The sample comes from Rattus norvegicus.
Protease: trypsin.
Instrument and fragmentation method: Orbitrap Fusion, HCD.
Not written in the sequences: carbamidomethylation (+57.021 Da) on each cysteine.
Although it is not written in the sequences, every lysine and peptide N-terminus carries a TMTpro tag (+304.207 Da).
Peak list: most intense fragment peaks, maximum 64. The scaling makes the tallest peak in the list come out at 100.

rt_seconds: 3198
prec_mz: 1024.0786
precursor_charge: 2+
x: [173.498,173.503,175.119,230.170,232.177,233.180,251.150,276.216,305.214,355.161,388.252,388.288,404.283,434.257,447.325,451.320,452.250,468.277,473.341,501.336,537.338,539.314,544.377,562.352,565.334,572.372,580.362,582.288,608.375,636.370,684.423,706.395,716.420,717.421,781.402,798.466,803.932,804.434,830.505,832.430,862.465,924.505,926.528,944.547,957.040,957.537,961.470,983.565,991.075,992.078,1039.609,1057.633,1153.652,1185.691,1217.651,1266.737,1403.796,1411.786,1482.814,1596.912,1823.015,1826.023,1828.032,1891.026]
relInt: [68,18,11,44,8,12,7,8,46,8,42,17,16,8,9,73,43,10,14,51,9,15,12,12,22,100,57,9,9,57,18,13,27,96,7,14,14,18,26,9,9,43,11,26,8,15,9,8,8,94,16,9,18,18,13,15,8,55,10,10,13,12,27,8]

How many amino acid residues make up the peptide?
Peptide length = 13 residues.

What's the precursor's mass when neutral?
Result 2046.143 Da; calc: (m/z − 1.00728) × 2.

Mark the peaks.
- tag ion, 305.214
- APEG internal, 355.161
- y1, 451.320
- b1, 452.250
- b2-CH4SO, 501.336
- a2, 537.338
- y2-H2O, 562.352
- b2, 565.334
- b3-CH4SO, 572.372
- y2, 580.362
- PEGALN internal, 582.288
- a3, 608.375
- b3, 636.370
- y10(2+), 706.395
- y3, 717.421
- b5-CH4SO, 798.466
- y4, 830.505
- b5, 862.465
- b7-CH4SO, 926.528
- y5, 944.547
- precursor-CH4SO(2+), 992.078
- b8-CH4SO, 1039.609
- y6, 1057.633
- b9-CH4SO, 1153.652
- y8, 1185.691
- b9, 1217.651
- b10-CH4SO, 1266.737
- b11-CH4SO, 1403.796
- y10, 1411.786
- y11, 1482.814

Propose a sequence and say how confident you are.
M(ox)LAPEGALNIHEK 99%

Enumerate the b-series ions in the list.
b1, b2, b3, b5 and b9.

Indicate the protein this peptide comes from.
Phosphatidylinositol transfer protein alpha isoform (Pitpna, P16446), residues 75 to 87.

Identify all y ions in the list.
y1, y2, y3, y4, y5, y6, y8, y10 and y11.